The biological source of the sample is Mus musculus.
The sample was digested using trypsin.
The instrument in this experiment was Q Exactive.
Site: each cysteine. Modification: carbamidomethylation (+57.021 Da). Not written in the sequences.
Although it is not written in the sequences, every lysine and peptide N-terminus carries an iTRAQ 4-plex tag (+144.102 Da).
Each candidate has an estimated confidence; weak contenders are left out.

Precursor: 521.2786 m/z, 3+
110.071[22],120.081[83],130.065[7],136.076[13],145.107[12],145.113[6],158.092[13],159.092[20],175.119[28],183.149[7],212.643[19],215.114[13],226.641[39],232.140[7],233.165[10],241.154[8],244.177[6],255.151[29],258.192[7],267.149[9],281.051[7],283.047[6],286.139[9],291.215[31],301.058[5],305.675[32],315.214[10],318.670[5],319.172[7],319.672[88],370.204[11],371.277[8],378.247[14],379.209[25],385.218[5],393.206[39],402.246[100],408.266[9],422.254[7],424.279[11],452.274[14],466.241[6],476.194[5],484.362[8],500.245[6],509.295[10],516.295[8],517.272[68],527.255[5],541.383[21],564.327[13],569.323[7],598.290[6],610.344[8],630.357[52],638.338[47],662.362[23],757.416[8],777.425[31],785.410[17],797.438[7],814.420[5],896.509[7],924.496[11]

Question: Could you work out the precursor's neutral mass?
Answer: Take the m/z, subtract 1.00728, multiply what remains by 3, and you get 1560.814 Da.

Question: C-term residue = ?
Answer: Arginine, written R.

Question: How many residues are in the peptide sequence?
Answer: 13 amino acid residues.

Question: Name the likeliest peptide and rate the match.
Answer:
  VAHGEFFIDGLGR 99%

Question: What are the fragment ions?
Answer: {"110.071": "H immonium", "120.081": "F immonium", "158.092": "y1-17", "175.119": "y1", "215.114": "y2-17", "226.641": "b3(2+)", "232.140": "y2", "244.177": "b1", "255.151": "b4(2+)", "286.139": "internal IDG", "315.214": "b2", "319.672": "b5(2+)", "385.218": "y4-17", "393.206": "b6(2+)", "402.246": "y4", "424.279": "a3", "452.274": "b3", "500.245": "y5-17", "509.295": "b4", "517.272": "y5", "610.344": "a5", "630.357": "y6", "638.338": "b5", "757.416": "a6", "777.425": "y7", "785.410": "b6", "924.496": "y8"}

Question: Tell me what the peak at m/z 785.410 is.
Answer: Ion: b6. m/z: 785.410. Corresponds to the first 6 residues (VAHGEF), charge 1+.

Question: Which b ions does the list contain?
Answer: b1, b2, b3, b4, b5 and b6.

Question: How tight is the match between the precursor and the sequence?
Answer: -2.0 ppm, based on a calculated m/z of 521.2796.